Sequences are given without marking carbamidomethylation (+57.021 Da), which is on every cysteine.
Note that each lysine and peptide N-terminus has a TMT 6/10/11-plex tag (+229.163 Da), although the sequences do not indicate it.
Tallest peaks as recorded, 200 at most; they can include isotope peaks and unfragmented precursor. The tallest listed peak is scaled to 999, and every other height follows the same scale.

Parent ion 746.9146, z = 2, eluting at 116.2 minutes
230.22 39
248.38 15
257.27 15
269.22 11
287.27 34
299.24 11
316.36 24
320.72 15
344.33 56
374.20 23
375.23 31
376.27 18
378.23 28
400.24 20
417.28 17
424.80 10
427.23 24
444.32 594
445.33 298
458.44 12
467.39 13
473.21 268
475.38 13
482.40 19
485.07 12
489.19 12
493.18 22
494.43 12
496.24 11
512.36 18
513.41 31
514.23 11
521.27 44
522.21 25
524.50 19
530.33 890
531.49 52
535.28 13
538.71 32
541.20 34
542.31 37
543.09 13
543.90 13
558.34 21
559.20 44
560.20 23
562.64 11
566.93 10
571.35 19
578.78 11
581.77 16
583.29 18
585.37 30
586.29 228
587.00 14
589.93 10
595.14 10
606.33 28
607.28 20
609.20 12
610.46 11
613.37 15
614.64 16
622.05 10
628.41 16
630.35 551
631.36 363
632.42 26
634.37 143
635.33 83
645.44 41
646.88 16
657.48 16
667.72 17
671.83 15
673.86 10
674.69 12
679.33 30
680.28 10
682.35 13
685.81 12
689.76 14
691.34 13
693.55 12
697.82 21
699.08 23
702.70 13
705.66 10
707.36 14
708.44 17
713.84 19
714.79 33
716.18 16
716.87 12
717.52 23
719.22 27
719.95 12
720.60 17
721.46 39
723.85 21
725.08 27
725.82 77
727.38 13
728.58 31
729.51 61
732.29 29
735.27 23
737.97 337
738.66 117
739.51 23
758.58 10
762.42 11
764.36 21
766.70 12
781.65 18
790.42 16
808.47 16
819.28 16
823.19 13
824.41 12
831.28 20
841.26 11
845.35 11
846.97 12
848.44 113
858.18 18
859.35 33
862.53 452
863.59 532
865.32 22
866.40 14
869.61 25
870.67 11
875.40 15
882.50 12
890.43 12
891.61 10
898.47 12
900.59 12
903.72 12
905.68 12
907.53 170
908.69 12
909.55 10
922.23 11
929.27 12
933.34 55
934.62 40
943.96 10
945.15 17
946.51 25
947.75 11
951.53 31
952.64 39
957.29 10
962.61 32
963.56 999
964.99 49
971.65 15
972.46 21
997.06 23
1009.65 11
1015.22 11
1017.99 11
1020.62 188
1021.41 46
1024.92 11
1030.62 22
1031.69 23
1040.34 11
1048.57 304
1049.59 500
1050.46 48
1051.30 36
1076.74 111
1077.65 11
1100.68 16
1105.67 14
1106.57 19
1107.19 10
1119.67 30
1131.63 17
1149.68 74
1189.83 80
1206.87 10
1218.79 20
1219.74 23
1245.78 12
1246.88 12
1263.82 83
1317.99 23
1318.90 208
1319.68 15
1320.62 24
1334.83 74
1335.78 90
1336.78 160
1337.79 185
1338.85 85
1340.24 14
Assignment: NEIYVDLLER
Assignment confidence: near certain
Modified residues: only the fixed ones
Chemical formula: C64[13C]4H110N15[15N]O21
Calculated monoisotopic mass: 1491.8136 Da
Explained intensity: 35%
Organism: Paratrimastix pyriformis
Neutral mass: 1491.815 Da
Matched peaks: b6 (963.56) | y4 (530.33) | parent-H2O(2+) (737.97) | b2 (473.21) | b3 (586.29) | b9 (1318.90) | y8 (1020.62) | y7 (907.53) | b5 (848.44) | b7 (1076.74) | b8 (1189.83) | y9 (1149.68) | b1 (344.33) | y4 13C (531.49) | y5 (645.44) | a4 (721.46) | y2-NH3 (287.27) | y4-NH3 (513.41) | b4-NH3 (732.29) | b6-NH3 (946.51) | a1 (316.36) | a3 (558.34) | y7 13C (908.69) | y4-NH3 13C (514.23) | b7 13C (1077.65)

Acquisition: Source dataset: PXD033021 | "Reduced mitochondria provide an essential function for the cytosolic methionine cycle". The sample was obtained from Paratrimastix pyriformis. Experimental condition: material: cells; tmt channels: differential centrifugation subcellular fractions (LOPIT). Digestion protease: trypsin. The peptide ions were fragmented by CID; the mass spectrometer was Orbitrap Fusion. Fragment tolerance: 0.5 m/z.